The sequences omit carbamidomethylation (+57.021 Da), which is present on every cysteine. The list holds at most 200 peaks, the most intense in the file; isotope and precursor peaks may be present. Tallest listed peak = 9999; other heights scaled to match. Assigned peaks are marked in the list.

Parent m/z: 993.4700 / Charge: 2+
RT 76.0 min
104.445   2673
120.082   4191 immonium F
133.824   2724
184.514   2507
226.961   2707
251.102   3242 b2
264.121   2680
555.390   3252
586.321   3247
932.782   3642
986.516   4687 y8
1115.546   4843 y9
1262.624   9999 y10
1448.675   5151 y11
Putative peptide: SYLSSWFEDVVCPIQR
Estimated probability: 90%
Also possible: none found
Modified residues: only the fixed ones; Precursor mass error: -5.0 ppm; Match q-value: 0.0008; Protein: Protein Njmu-R1 (C17orf75, Q9HAS0); Taxon: Homo sapiens; Precursor neutral mass: 1984.925 Da

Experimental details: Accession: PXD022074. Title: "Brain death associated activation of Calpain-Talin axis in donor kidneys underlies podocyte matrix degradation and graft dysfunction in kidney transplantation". Species: Homo sapiens. The proteins underwent trypsin digestion. Recorded on Q Exactive HF.